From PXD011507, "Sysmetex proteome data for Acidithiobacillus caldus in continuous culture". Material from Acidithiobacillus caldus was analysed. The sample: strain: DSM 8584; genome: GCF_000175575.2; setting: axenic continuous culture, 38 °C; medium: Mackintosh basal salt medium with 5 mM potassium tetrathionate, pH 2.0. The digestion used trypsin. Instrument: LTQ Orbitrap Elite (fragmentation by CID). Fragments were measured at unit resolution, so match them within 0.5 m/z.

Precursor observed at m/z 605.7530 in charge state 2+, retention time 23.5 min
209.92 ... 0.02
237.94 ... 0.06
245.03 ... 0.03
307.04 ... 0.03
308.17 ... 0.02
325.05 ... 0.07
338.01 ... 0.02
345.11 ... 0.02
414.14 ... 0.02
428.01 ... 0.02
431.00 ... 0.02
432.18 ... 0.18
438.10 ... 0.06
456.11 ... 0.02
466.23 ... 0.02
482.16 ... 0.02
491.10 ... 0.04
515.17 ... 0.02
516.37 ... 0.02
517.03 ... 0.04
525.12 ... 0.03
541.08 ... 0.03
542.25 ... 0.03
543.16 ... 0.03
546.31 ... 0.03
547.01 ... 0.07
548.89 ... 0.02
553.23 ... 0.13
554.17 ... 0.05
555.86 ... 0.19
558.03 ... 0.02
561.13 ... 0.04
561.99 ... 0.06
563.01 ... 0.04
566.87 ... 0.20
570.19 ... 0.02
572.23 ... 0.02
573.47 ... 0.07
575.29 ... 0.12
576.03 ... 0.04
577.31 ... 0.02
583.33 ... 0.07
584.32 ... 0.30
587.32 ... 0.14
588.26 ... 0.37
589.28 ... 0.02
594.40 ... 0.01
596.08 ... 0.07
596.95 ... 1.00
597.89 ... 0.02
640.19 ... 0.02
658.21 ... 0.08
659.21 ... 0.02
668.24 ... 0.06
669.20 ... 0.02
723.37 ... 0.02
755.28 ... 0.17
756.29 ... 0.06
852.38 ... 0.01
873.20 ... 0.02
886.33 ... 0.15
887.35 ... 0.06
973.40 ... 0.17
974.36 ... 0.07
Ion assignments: 596.95 = precursor-H2O++ | 555.86 = y10++ | 973.40 = y9 | 755.28 = y7 | 886.33 = y8 | 553.23 = y5 | 658.21 = b6 | 325.05 = b3 | 974.36 = y9 isotope | 438.10 = b4-H2O | 237.94 = b2 | 668.24 = y6 | 756.29 = y7 isotope | 887.35 = y8 isotope | 554.17 = y5 isotope | 307.04 = b3-H2O | 543.16 = b5 | 525.12 = b5-H2O | 640.19 = b6-H2O | 456.11 = b4 | 466.23 = y4 | 669.20 = y6 isotope | 659.21 = b6 isotope
Candidate peptides:
1. [+43.0058]-GHSMSDSGAYR, probability 85%
PTMs: carbamylation on the N-terminus | Chemical formula: C47H71N17O19S | Theoretical neutral mass: 1209.4833 Da | Precursor error: +6.7 ppm | Bond coverage: 7 of 10 | Precursor neutral mass: 1209.491 Da